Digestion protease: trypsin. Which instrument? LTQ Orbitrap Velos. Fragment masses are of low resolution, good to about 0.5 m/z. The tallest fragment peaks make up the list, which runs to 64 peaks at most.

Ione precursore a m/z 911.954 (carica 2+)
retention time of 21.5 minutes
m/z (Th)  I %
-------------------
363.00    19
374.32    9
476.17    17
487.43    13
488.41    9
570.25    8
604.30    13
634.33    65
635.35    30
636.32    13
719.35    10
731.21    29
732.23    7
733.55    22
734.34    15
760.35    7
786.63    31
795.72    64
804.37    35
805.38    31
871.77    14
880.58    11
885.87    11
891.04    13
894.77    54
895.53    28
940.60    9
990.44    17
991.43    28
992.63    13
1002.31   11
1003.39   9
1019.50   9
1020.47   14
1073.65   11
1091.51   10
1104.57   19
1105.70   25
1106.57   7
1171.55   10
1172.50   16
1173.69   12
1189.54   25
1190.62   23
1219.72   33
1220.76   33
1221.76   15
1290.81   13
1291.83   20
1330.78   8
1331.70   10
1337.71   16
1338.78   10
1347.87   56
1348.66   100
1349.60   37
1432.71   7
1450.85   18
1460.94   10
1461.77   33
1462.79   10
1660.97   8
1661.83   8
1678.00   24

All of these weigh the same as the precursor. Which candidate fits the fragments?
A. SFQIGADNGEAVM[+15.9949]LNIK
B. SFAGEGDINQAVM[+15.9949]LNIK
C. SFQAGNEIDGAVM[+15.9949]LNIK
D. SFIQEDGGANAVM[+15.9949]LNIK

SFQIGADNGEAVM[+15.9949]LNIK, candidate A. Number of matched b and y ions: 18 for A, 12 for B, 12 for C and 9 for D.

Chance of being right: 0.99
Fragment annotation:
ion	m/z
y3	374.32
y4	487.43
y5	634.33
y6	733.55
y7	804.37
y9	990.44
y10	1104.57
y11	1219.72
y12	1290.81
y13	1347.87
y14	1460.94
y14^2	731.21
b3	363.00
b4	476.17
b6	604.30
b7	719.35
b10	1019.50
b12	1189.54
y13-17	1330.78
b10-17	1002.31
b12-18	1171.55
b12-17	1172.50
b14-17	1432.71
a10	991.43
y5 iso1	635.35
b10-17 iso1	1003.39
b12-17 iso1	1173.69
b12 iso1	1190.62